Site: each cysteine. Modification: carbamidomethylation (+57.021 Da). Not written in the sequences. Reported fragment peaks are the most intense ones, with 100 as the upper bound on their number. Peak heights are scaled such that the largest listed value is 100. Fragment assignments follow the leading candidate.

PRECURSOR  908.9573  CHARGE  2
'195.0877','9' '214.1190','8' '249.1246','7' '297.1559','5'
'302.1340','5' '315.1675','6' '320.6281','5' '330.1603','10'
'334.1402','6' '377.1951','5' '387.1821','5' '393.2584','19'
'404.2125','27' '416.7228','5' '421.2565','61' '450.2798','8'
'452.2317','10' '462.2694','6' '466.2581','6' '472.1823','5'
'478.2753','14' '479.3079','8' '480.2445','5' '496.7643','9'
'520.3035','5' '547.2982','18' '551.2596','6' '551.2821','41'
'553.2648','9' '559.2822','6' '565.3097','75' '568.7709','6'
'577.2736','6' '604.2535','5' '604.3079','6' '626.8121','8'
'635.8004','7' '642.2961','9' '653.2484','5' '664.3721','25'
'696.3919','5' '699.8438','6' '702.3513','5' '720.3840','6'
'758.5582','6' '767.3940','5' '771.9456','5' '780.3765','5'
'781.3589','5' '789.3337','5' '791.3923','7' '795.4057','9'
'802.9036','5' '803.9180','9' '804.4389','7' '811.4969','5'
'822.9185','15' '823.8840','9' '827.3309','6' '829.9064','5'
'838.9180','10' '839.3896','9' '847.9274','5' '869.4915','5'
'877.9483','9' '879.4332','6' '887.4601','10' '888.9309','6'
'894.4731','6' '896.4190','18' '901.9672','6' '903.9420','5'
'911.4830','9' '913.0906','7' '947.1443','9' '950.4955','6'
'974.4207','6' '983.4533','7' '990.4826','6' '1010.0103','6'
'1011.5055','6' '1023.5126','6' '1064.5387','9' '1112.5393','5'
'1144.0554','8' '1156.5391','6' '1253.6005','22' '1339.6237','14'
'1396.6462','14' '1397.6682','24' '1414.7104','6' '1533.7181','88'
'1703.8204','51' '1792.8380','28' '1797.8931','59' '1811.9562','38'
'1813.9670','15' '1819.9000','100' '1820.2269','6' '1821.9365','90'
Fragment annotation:
  404.2125 y4
  551.2821 y5 +F
  664.3721 y6 +L
  795.4057 y7 +M
  894.4731 y8 +V
  626.8121 y11^2 +PTC
  1339.6237 y12 +S
  1396.6462 y13 +G
  1533.7181 y14 +H
  1703.8204 y16 +GI
  421.2565 b4
  478.2753 b5 +G
  565.3097 b6 +S
  577.2736 b11^2
  387.1821 y4-17
  547.2982 b6-18
  791.3923 b15-18^2
  393.2584 a4
  450.2798 a5
  334.1402 int FEG
Proposed peptides: {"LGIHGSPTCVMLFEGAK": "almost certain"}
Calculated monoisotopic mass: 1815.9012 Da; Mass error: -0.6 ppm; Intensity explained: 37%; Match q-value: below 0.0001; Protein: 3-methylmercaptopropionyl-CoA dehydrogenase (CCNA_03504, A0A0H3CCF5); Position in protein: 272-288; Protein's organism: Caulobacter vibrioides; Observed mass: 1815.900 Da; Stretches of unproven order: G2-I3, P7-C9, E14-K17

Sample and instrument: organism=Caulobacter vibrioides NA1000. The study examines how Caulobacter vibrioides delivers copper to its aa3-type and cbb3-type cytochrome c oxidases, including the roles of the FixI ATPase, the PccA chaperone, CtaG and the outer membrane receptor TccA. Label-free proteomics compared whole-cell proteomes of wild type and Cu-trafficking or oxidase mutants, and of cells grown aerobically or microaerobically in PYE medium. The digest was prepared with trypsin. Mass spectrometer: timsTOF Pro.